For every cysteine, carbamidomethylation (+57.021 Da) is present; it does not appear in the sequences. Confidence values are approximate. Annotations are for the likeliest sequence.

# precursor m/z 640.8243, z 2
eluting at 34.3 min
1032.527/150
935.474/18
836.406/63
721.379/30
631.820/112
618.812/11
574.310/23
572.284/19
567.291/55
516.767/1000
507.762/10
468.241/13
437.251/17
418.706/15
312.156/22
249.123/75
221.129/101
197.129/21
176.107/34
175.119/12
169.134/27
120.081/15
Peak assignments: 120.081: imm. F | 169.134: int. PV-CO | 175.119: y1 | 197.129: int. PV | 221.129: a2 | 249.123: b2 | 312.156: int. PVD | 418.706: y6++ | 437.251: y3 | 468.241: y7++ | 507.762: y8-H2O++ | 516.767: y8++ | 567.291: y9++ | 574.310: y4 | 631.820: precursor-H2O++ | 721.379: y5 | 836.406: y6 | 935.474: y7 | 1032.527: y8
Peptide: FTPVDFHYVR (confidence 99%)
PTMs: none
Calculated monoisotopic mass: 1279.6350 Da
Bond coverage: 8 of 9
Measured neutral mass: 1279.634 Da
Order taken from the database: Y8-V9

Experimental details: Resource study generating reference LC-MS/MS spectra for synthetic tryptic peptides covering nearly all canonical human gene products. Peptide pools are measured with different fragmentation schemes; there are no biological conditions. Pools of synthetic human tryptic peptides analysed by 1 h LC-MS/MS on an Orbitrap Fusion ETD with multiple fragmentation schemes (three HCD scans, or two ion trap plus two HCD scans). Sample conditions: run type: standard. Note that fragmentation was by HCD. Sample: chemically synthesised peptides.